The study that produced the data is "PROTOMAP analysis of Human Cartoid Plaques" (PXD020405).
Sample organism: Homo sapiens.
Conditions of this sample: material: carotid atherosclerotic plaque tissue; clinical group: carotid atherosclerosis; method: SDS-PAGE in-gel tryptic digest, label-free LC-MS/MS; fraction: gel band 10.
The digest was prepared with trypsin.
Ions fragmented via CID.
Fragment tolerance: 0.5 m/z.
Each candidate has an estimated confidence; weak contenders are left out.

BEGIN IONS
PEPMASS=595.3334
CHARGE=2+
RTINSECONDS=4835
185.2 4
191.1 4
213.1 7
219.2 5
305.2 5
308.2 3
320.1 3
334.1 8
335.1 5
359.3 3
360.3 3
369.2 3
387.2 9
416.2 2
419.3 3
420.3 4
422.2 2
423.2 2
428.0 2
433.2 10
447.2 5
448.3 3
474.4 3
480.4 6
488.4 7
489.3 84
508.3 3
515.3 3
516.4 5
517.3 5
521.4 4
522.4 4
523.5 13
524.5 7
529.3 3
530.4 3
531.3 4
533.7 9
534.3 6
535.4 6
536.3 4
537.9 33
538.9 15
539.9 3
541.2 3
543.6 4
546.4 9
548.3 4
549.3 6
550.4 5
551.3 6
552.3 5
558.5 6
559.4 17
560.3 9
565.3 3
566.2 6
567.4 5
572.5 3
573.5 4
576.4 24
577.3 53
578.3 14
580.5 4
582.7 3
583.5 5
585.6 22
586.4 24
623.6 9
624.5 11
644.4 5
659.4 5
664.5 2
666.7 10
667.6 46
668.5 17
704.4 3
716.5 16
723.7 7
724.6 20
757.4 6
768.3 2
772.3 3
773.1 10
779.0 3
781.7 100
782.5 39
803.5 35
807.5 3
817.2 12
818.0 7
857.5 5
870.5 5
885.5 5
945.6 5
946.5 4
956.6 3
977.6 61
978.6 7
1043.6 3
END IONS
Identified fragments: 185.2: a_2 | 213.1: b_2 | 305.2: y_3 | 369.2: b_3-H2O | 387.2: b_3 | 416.2: y_4-NH3 | 433.2: y_4 | 474.4: b_4 | 489.3: y_9 2+ | 531.3: b_5 | 546.4: y_5 | 586.4: p-H2O 2+ | 644.4: b_6 | 659.4: y_6 | 716.5: y_7 | 757.4: b_7 | 803.5: y_8 | 885.5: b_8 | 956.6: b_9 | 977.6: y_9 | 978.6: y_9 isotope | 1043.6: b_10
Possible sequences:
- LVC(+71.04)SGLLQASK (prob. 0.90)
Chemical formula: C51H92N14O16S
Monoisotopic mass: 1188.6536 Da
Precursor mass error: -1.2 ppm
Bond coverage: 9 of 10
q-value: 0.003
Taxon: Homo sapiens
Measured neutral mass: 1188.652 Da
Residues the ladder does not order: L1-V2